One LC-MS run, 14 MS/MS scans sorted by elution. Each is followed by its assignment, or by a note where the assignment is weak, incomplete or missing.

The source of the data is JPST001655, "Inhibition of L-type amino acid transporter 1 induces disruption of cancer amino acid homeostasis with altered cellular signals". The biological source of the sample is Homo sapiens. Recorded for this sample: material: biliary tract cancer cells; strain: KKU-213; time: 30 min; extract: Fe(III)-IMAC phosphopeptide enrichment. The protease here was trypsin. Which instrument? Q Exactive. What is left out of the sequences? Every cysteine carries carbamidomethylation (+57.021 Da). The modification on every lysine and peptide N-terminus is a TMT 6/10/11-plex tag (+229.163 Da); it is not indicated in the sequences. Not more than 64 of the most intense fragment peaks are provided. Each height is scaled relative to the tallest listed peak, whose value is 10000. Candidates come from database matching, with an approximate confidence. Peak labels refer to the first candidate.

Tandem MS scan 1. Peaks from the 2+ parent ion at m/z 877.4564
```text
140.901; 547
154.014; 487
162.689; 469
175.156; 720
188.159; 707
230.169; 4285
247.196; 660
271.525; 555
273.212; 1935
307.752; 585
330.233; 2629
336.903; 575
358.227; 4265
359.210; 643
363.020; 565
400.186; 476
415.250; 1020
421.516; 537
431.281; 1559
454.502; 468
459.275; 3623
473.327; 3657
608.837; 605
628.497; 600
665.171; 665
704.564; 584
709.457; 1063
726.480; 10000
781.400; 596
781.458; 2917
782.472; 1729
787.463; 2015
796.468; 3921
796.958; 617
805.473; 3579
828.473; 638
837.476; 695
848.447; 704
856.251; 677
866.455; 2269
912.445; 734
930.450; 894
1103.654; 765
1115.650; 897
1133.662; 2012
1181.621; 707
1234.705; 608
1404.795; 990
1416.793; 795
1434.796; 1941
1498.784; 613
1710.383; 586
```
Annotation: 473.327 [y2 +PK]; 726.480 [y4 +PR]; 358.227 [b1 +Q]; 459.275 [b2 +T]; 709.457 [y4-NH3]; 930.450 [b7-H3PO4]; 330.233 [a1]; 431.281 [a2]; 828.473 [prec-H3PO4++]; 230.169 [whole tag]
Rank 1: QTPM(ox)ASS(ph)PRPK (confidence 85%); or QTPM(ox)AS(ph)SPRPK (confidence 5%)
The doubt is over which residue is modified.
Species: Homo sapiens
Precursor neutral mass: 1752.898 Da
Order not shown by the fragments: P3-S7, P8-R9, P10-K11

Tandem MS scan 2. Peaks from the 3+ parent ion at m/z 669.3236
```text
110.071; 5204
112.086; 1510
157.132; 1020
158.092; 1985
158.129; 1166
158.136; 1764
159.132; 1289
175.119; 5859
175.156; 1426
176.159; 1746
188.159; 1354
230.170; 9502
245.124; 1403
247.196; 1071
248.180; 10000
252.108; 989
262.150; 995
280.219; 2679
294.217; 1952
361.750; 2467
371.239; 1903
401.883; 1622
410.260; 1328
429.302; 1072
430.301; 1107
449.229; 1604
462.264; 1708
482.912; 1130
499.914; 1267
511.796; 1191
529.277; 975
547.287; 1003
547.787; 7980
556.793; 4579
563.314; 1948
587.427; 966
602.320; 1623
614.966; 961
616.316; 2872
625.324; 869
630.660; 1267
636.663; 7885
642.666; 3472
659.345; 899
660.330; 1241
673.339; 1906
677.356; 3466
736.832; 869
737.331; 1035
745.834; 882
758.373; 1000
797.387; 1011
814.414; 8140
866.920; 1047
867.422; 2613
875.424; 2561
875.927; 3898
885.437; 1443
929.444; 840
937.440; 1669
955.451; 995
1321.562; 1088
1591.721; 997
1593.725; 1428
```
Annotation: 175.119 [y1 +R]; 262.150 [y2 +S]; 462.264 [y4 +SL]; 563.314 [y5 +T]; 677.356 [y6 +N]; 814.414 [y7 +H]; 929.444 [y8 +D]; 587.427 [b1 +K]; 294.217 [b1++]; 158.092 [y1-NH3]; 245.124 [y2-NH3]; 659.345 [y6-H2O]; 660.330 [y6-NH3]; 797.387 [y7-NH3]; 1321.562 [y11-H3PO4]; 410.260 [b3-H3PO4++]; 547.787 [b5-H3PO4++]; 616.316 [b6-H3PO4++]; 673.339 [b7-H3PO4++]; 636.663 [prec-H3PO4+++]; 252.108 [int(HN)]; 110.071 [immonium H]; 112.086 [immonium R-NH3]; 230.170 [whole tag]
Rank 1: KYS(ph)CDHNTSLSR (confidence 99%)
Species: Homo sapiens
Precursor neutral mass: 2004.949 Da
Order not shown by the fragments: Y2-C4, S9-L10

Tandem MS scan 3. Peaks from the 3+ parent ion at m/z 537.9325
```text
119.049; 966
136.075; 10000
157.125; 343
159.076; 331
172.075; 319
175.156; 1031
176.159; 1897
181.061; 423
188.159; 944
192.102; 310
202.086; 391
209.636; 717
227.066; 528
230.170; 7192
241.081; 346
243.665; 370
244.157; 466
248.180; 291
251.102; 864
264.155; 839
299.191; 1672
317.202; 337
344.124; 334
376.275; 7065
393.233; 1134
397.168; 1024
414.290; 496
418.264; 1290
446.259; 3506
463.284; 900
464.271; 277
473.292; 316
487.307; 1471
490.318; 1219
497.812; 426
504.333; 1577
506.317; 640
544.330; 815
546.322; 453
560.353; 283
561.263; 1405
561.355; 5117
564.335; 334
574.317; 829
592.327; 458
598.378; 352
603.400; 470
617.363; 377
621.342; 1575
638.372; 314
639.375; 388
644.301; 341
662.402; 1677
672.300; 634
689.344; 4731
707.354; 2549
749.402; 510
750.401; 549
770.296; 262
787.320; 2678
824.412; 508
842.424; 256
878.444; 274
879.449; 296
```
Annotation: 376.275 [y1 +K]; 504.333 [y2 +Q]; 561.355 [y3 +G]; 662.402 [y4 +T]; 397.168 [b1 +S(ph)]; 672.300 [b3 +FQ]; 787.320 [b4 +D]; 487.307 [y2-NH3]; 244.157 [y2-NH3++]; 544.330 [y3-NH3]; 446.259 [b2-H3PO4]; 574.317 [b3-H3PO4]; 689.344 [b4-H3PO4]; 770.296 [b4-NH3]; 644.301 [a3]; 159.076 [int(TG)]; 136.075 [immonium Y]; 230.170 [whole tag]
Rank 1: S(ph)FQDYTGQK (confidence 99%)
Species: Homo sapiens
Precursor neutral mass: 1610.776 Da
Order not shown by the fragments: F2-Q3
Probable co-eluting peptide: YIDQEELNK [z=3] - 490.318 [y2]; 506.317 [b2]; 603.400 [y3]; 621.342 [b3]; 749.402 [b4]; 878.444 [b5]

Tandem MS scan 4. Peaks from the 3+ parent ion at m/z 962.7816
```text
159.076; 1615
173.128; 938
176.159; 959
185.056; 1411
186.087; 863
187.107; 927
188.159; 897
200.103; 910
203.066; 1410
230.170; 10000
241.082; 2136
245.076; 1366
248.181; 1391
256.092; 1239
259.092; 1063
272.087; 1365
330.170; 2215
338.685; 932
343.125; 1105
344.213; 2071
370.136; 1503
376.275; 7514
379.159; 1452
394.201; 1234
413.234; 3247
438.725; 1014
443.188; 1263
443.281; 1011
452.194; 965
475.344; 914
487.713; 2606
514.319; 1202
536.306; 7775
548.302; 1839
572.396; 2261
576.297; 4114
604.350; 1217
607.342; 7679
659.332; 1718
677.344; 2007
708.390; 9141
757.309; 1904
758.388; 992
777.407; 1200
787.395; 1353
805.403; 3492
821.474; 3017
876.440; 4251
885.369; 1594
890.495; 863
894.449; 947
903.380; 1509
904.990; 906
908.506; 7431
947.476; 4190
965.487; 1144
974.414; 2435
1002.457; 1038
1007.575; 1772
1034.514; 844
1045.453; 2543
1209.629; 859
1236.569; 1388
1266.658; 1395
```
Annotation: 376.275 [y1 +K]; 536.306 [y2 +C]; 607.342 [y3 +A]; 708.390 [y4 +T]; 821.474 [y5 +L]; 908.506 [y6 +S]; 1007.575 [y7 +V]; 1209.629 [y9 +SD]; 1266.658 [y10 +G]; 344.213 [b2 +GG]; 903.380 [b6]; 974.414 [b7 +A]; 1045.453 [b8 +A]; 890.495 [y6-H2O]; 413.234 [b3-H3PO4]; 576.297 [b4-H3PO4]; 677.344 [b5-H3PO4]; 757.309 [b5-H2O]; 805.403 [b6-H3PO4]; 885.369 [b6-H2O]; 876.440 [b7-H3PO4]; 947.476 [b8-H3PO4]; 1034.514 [b9-H3PO4]; 1236.569 [b11-H3PO4]; 159.076 [int(AS)]; 185.056 [int(SD-H2O)]; 186.087 [int(QG)]; 187.107 [int(VS)]; 200.103 [int(QA)]; 203.066 [int(SD)]; 230.170 [whole tag]
Rank 1: GGS(ph)YTQAASSDSAQGSDVSLTACK (confidence 99%)
Species: Homo sapiens
Precursor neutral mass: 2885.323 Da
Order not shown by the fragments: G1-G2, S3-Q6, S9-Q14, S16-D17

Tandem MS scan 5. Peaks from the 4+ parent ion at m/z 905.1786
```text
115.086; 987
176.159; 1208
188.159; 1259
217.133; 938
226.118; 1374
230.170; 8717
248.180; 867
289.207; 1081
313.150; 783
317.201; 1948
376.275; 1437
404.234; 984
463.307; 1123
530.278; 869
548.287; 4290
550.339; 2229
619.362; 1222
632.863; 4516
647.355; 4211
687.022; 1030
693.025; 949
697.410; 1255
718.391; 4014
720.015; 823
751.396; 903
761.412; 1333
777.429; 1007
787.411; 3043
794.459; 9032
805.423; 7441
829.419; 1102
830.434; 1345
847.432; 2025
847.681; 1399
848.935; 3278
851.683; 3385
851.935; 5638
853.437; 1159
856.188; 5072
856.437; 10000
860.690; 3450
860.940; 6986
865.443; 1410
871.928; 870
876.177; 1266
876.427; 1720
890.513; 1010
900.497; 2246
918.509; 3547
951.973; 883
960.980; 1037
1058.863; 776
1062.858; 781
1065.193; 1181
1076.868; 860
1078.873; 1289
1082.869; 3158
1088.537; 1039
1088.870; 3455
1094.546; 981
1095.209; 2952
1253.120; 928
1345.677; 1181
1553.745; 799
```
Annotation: 376.275 [y1 +K]; 463.307 [y2 +S]; 550.339 [y3 +S]; 697.410 [y4 +F]; 794.459 [y5 +P]; 632.863 [y9++]; 761.412 [y11++ +QE]; 317.201 [b1 +S]; 404.234 [b2 +S]; 548.287 [b4 +GS]; 647.355 [b5 +V]; 718.391 [b6 +A]; 805.423 [b7 +S]; 918.509 [b8 +L]; 1345.677 [b12]; 751.396 [b13++ +R]; 777.429 [y5-NH3]; 530.278 [b4-H2O]; 787.411 [b7-H2O]; 900.497 [b8-H2O]; 829.419 [b15-H3PO4++]; 289.207 [a1]; 619.362 [a5]; 890.513 [a8]; 313.150 [int(PQS)]; 230.170 [whole tag]
Rank 1: SSGSVASLPQSDRSS(ph)SSS(ph)QESLNRPFSSK (confidence 25%); or SSGSVASLPQSDRS(ph)SSSS(ph)QESLNRPFSSK (confidence 20%); or SSGSVASLPQSDRSS(ph)S(ph)SSQESLNRPFSSK (confidence 10%); or SSGSVASLPQSDRS(ph)SS(ph)SSQESLNRPFSSK (confidence 10%); or none of these (confidence 35%)
The doubt is over which residue is modified.
Precursor neutral mass: 3616.685 Da

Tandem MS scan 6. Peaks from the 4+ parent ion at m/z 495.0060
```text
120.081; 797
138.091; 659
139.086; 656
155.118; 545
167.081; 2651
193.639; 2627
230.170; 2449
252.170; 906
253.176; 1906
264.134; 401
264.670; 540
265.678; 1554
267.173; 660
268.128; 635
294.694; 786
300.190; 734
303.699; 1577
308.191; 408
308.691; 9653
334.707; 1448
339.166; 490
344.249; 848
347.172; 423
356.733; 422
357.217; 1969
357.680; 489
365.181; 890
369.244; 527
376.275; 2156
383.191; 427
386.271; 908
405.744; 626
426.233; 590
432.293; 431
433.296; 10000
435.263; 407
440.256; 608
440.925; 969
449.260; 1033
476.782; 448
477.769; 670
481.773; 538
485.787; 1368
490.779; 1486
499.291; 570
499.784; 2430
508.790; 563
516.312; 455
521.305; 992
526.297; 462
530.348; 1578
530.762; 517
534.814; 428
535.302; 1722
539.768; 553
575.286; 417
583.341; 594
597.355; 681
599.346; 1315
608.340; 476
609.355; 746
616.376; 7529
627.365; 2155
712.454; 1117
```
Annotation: 376.275 [y1 +K]; 433.296 [y2 +G]; 530.348 [y3 +P]; 265.678 [y3++]; 386.271 [b1 +R]; 193.639 [b1++]; 267.173 [b2++ +F]; 357.680 [b3++ +T(ph)]; 300.190 [y4-H3PO4++]; 712.454 [y5-H3PO4]; 356.733 [y5-H3PO4++]; 534.814 [y9-H3PO4++]; 583.341 [y10-H3PO4++]; 516.312 [b2-NH3]; 616.376 [b3-H3PO4]; 308.691 [b3-H3PO4++]; 357.217 [b4-H3PO4++]; 405.744 [b5-H3PO4++]; 449.260 [b6-H3PO4++]; 499.784 [b7-H3PO4++]; 539.768 [b7-H2O++]; 535.302 [b8-H3PO4++]; 575.286 [b8-H2O++]; 383.191 [int(PPST)]; 120.081 [immonium F]; 230.170 [whole tag]
Rank 1: RFT(ph)PPSTALS(ph)PGK (confidence 99%)
Species: Homo sapiens
Precursor neutral mass: 1975.995 Da
Order not shown by the fragments: P4-S10

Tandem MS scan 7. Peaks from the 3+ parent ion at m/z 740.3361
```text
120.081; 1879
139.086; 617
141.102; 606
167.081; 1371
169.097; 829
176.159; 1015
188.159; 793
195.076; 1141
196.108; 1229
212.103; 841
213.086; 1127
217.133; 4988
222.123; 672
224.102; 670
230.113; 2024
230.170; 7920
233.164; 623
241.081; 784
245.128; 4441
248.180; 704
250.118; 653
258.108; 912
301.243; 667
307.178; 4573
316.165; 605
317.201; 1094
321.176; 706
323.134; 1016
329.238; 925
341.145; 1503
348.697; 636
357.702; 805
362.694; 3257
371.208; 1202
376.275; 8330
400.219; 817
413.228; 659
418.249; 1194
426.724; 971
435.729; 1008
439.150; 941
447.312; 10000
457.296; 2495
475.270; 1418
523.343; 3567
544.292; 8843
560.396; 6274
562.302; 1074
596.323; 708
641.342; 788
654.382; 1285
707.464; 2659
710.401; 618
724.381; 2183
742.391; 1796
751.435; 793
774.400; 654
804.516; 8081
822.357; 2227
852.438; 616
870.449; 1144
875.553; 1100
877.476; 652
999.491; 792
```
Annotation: 376.275 [y1 +K]; 523.343 [y2 +F]; 654.382 [y3 +M]; 751.435 [y4 +P]; 329.238 [b1 +V]; 457.296 [b2 +Q]; 877.476 [y6-H3PO4]; 774.400 [b5-H3PO4]; 301.243 [a1]; 120.081 [immonium F]; 230.170 [whole tag]
Rank 1: VQM(ox)TS(ph)PSSTGS(ph)PMFK (confidence 50%); or VQM(ox)T(ph)SPSSTGS(ph)PMFK (confidence 15%); or VQM(ox)TS(ph)PSS(ph)TGSPMFK (confidence 5%); or VQM(ox)TS(ph)PSST(ph)GSPMFK (confidence 5%); or none of these (confidence 25%)
The doubt is over which residue is modified.
Precursor neutral mass: 2217.986 Da

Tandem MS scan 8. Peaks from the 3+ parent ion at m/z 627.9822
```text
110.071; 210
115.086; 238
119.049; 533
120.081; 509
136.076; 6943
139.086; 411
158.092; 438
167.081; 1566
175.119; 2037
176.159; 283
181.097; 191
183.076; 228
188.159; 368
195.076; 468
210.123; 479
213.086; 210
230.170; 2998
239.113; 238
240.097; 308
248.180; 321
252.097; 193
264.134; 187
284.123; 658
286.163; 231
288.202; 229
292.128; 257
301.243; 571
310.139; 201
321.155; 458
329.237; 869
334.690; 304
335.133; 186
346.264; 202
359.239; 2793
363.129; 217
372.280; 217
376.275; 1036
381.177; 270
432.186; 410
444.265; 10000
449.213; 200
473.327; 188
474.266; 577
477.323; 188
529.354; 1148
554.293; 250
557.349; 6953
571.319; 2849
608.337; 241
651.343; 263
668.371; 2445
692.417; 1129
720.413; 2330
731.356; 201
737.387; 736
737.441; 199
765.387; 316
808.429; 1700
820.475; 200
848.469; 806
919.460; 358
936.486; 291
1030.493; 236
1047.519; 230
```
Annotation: 175.119 [y1 +R]; 288.202 [y2 +L]; 359.239 [y3 +A]; 474.266 [y4 +D]; 571.319 [y5 +P]; 286.163 [y5++]; 668.371 [y6 +P]; 334.690 [y6++]; 329.237 [b1 +V]; 444.265 [b2 +D]; 557.349 [b3 +L]; 720.413 [b4 +Y]; 848.469 [b5 +Q]; 158.092 [y1-NH3]; 554.293 [y5-NH3]; 651.343 [y6-NH3]; 737.387 [y7-H3PO4]; 808.429 [y8-H3PO4]; 936.486 [y9-H3PO4]; 301.243 [a1]; 529.354 [a3]; 692.417 [a4]; 820.475 [a5]; 213.086 [int(PD)]; 264.134 [int(YQ-CO)]; 284.123 [int(PDA)]; 292.128 [int(YQ)]; 310.139 [int(PPD)]; 381.177 [int(PPDA)]; 136.076 [immonium Y]; 230.170 [whole tag]
Rank 1: VDLYQQAS(ph)PPDALR (confidence 99%)
Species: Homo sapiens
Precursor neutral mass: 1880.925 Da
Order not shown by the fragments: Q6-S8

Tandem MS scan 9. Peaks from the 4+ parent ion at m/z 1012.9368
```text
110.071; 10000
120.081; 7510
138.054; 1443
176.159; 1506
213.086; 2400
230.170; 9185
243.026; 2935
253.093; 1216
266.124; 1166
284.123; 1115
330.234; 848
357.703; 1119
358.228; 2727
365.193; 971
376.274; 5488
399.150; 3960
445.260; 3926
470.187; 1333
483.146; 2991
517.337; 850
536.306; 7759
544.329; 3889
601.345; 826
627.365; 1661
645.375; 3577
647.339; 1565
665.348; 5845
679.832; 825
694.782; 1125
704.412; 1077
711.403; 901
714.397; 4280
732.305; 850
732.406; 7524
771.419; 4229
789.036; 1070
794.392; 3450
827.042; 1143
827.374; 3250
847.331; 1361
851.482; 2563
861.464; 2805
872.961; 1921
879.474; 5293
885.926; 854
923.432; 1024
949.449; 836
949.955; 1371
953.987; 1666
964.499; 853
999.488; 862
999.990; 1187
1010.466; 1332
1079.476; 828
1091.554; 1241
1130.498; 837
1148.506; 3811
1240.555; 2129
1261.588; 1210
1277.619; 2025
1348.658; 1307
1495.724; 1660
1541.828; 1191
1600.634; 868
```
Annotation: 376.274 [y1 +K]; 536.306 [y2 +C]; 665.348 [y3 +E]; 794.392 [y4 +E]; 923.432 [y5 +E]; 1010.466 [y6 +S]; 358.228 [b1 +Q]; 445.260 [b2 +S]; 544.329 [b3 +V]; 645.375 [b4 +T]; 732.406 [b5 +S]; 879.474 [b6 +F]; 1091.554 [b8 +PD]; 1277.619 [b10 +AD]; 1348.658 [b11 +A]; 1495.724 [b12 +F]; 949.449 [b15++ +HHQ]; 827.042 [b20+++]; 647.339 [y3-H2O]; 1079.476 [y7-H3PO4]; 627.365 [b4-H2O]; 714.397 [b5-H2O]; 861.464 [b6-H2O]; 330.234 [a1]; 704.412 [a5]; 851.482 [a6]; 213.086 [int(PD)]; 253.093 [int(HD)]; 266.124 [int(HQ)]; 284.123 [int(PDA)]; 365.193 [int(HQV)]; 399.150 [int(PDAD)]; 470.187 [int(PDADA)]; 483.146 [int(HDDD)]; 110.071 [immonium H]; 120.081 [immonium F]; 230.170 [whole tag]; 827.374 [b20+++ 13C]; 949.955 [b15++ 13C]
Rank 1: QSVTSFPDADAFHHQVHDDDLLS(ph)S(ph)SEEECK (confidence 90%)
Species: Homo sapiens
Precursor neutral mass: 4047.718 Da
Order not shown by the fragments: P7-D8, A9-D10, H13-Q15, V16-D20, L21-S24

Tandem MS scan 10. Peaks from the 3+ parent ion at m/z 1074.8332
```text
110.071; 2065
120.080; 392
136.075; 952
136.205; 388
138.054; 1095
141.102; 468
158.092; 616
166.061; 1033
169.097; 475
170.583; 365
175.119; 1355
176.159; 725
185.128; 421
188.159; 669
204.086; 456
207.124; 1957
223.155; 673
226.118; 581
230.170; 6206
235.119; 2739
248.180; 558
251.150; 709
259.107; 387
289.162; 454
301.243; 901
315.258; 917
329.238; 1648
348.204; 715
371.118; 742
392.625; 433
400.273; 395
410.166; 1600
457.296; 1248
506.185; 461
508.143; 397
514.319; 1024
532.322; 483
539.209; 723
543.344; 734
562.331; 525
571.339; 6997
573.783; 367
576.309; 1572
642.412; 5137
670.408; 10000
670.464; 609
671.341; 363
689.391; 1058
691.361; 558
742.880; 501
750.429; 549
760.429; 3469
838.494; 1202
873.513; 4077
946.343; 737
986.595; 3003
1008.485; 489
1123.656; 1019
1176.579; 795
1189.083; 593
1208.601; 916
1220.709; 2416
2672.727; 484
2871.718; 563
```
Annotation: 175.119 [y1 +R]; 289.162 [y2 +N]; 576.309 [y5 +SSL]; 689.391 [y6 +L]; 760.429 [y7 +A]; 873.513 [y8 +I]; 986.595 [y9 +L]; 1123.656 [y10 +H]; 562.331 [y10++]; 1220.709 [y11 +P]; 329.238 [b1 +V]; 457.296 [b2 +Q]; 514.319 [b3 +G]; 571.339 [b4 +G]; 670.408 [b5 +V]; 838.494 [b7 +PA]; 158.092 [y1-NH3]; 750.429 [b6-NH3]; 1208.601 [b11-H3PO4]; 301.243 [a1]; 543.344 [a4]; 642.412 [a5]; 141.102 [int(PA-CO)]; 169.097 [int(PA)]; 185.128 [int(IA)]; 207.124 [int(PH-CO)]; 223.155 [int(HL-CO)]; 226.118 [int(PAG)]; 235.119 [int(PH)]; 251.150 [int(HL)]; 348.204 [int(PHL)]; 508.143 [int(PAGS(ph)D)]; 532.322 [int(PHLIA)]; 110.071 [immonium H]; 136.075 [immonium Y]; 230.170 [whole tag]
Rank 1: VQGGVPAGS(ph)DEYEDECPHLIALSSLNR (confidence 95%)
Species: Homo sapiens
Precursor neutral mass: 3221.478 Da
Order not shown by the fragments: P6-A7, G8-C16, S23-L25

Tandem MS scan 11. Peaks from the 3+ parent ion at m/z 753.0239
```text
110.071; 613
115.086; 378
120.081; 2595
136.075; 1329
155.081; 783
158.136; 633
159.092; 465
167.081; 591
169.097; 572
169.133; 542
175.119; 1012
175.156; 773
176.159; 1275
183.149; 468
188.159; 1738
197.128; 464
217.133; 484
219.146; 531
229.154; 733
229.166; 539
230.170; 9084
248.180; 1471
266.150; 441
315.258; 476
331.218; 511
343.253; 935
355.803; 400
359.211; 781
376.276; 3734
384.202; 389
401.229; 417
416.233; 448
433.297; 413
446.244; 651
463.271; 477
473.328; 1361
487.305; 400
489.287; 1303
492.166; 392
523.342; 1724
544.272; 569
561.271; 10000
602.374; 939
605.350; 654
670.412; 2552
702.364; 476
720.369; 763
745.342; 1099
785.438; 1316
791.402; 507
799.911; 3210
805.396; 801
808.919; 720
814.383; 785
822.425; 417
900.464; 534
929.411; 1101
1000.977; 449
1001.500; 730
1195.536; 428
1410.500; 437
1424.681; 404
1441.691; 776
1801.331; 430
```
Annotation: 376.276 [y1 +K]; 523.342 [y2 +F]; 670.412 [y3 +F]; 785.438 [y4 +D]; 900.464 [y5 +D]; 359.211 [b1 +E]; 446.244 [b2 +S]; 561.271 [b3 +D]; 805.396 [b5 +PF]; 799.911 [y12-H3PO4++]; 544.272 [b8-H3PO4++]; 745.342 [b12-H3PO4++]; 331.218 [a1]; 720.369 [prec-H3PO4+++]; 401.229 [int(PFR)]; 120.081 [immonium F]; 230.170 [whole tag]
Rank 1: ESDPFRGS(ph)ATDDFFK (confidence 98%)
Species: Homo sapiens
Precursor neutral mass: 2256.050 Da
Order not shown by the fragments: P4-F5, R6-T10

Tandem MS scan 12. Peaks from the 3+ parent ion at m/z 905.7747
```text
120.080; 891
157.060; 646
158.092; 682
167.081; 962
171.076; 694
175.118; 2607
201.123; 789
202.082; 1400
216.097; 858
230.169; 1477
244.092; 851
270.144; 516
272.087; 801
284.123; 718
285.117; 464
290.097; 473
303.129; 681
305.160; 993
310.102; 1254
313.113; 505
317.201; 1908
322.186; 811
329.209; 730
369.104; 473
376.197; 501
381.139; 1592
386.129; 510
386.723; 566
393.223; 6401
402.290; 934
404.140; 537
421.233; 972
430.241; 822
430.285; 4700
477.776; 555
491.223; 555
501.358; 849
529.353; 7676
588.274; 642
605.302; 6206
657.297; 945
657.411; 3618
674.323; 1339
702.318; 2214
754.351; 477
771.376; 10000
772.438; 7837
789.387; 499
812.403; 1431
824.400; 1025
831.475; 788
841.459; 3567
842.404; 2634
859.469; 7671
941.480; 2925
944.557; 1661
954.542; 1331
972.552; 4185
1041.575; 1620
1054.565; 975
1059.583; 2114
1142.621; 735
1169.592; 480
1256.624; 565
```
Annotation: 175.118 [y1 +R]; 322.186 [y2 +F]; 393.223 [y3 +A]; 605.302 [y5 +PD]; 317.201 [b1 +S]; 430.285 [b2 +L]; 529.353 [b3 +V]; 657.411 [b4 +Q]; 772.438 [b5 +D]; 859.469 [b6 +S]; 972.552 [b7 +L]; 1059.583 [b8 +S]; 158.092 [y1-NH3]; 305.160 [y2-NH3]; 376.197 [y3-NH3]; 491.223 [y4-NH3]; 588.274 [y5-NH3]; 674.323 [y6-H3PO4]; 771.376 [y7-H3PO4]; 941.480 [y9-H3PO4]; 1054.565 [y10-H3PO4]; 1169.592 [y11-H3PO4]; 1256.624 [y12-H3PO4]; 841.459 [b6-H2O]; 954.542 [b7-H2O]; 1041.575 [b8-H2O]; 1142.621 [b9-H2O]; 402.290 [a2]; 501.358 [a3]; 831.475 [a6]; 944.557 [a7]; 201.123 [int(SL)]; 202.082 [int(NS)]; 216.097 [int(TN)]; 244.092 [int(QD)]; 272.087 [int(SSD-H2O)]; 284.123 [int(PDA)]; 285.117 [int(STN-H2O)]; 290.097 [int(SSD)]; 303.129 [int(STN)]; 404.140 [int(NSSD)]; 120.080 [immonium F]; 230.169 [whole tag]
Rank 1: SLVQDSLSTNSSDLVAPS(ph)PDAFR (confidence 99%)
Species: Homo sapiens
Precursor neutral mass: 2714.302 Da
Order not shown by the fragments: T9-S18, P19-D20

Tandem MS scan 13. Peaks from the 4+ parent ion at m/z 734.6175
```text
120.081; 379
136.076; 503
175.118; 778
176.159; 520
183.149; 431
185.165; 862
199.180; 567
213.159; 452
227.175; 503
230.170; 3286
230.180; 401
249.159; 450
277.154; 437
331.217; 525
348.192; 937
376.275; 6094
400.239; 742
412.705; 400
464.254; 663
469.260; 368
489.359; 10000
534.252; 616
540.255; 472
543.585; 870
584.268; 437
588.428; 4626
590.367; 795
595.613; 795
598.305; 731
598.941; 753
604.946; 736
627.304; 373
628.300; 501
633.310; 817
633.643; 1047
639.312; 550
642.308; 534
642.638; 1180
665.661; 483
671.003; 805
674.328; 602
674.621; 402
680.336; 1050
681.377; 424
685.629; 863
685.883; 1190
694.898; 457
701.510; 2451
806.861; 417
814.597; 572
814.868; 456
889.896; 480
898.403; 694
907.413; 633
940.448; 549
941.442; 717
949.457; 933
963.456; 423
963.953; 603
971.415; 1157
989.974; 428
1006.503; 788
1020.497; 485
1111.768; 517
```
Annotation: 376.275 [y1 +K]; 489.359 [y2 +L]; 588.428 [y3 +V]; 701.510 [y4 +L]; 814.597 [y5 +L]; 1111.768 [y8 +PSL]; 590.367 [y13+++]; 331.217 [b1 +T]; 400.239 [b2-H3PO4]; 185.165 [int(LV-CO)]; 199.180 [int(LL-CO)]; 213.159 [int(LV)]; 227.175 [int(LL)]; 230.170 [whole tag]
Rank 1: TS(ph)S(ph)EEEDSRREEPSLLLVLK (confidence 45%); or TS(ph)SEEEDS(ph)RREEPSLLLVLK (confidence 30%); or TSS(ph)EEEDS(ph)RREEPSLLLVLK (confidence 10%); or none of these (confidence 15%)
The doubt is over which residue is modified.
Species: Homo sapiens
Precursor neutral mass: 2934.441 Da

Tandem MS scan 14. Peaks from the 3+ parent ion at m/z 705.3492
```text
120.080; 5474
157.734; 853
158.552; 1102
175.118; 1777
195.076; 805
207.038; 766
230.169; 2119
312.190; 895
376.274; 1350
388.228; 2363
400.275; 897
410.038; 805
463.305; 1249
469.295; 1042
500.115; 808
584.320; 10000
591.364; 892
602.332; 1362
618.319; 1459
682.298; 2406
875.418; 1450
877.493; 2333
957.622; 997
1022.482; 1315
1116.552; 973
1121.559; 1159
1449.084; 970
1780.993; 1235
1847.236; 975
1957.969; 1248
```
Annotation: 175.118 [y1 +R]; 388.228 [y4 +AAA]; 618.319 [y6 +TE]; 875.418 [y8 +EQ]; 1022.482 [y9 +F]; 1121.559 [y10 +V]; 400.275 [b2 +GI]; 682.298 [b4 +S(ph)D]; 469.295 [b3-H3PO4]; 584.320 [b4-H3PO4]; 312.190 [int(PLT)]; 120.080 [immonium F]; 230.169 [whole tag]
Rank 1: GIS(ph)DPLTVFEQTEAAAR (confidence 90%); or GISDPLT(ph)VFEQTEAAAR (confidence 10%)
The doubt is over which residue is modified.
Species: Homo sapiens
Precursor neutral mass: 2113.026 Da
Order not shown by the fragments: G1-I2, S3-D4, P5-T7, E10-Q11, T12-E13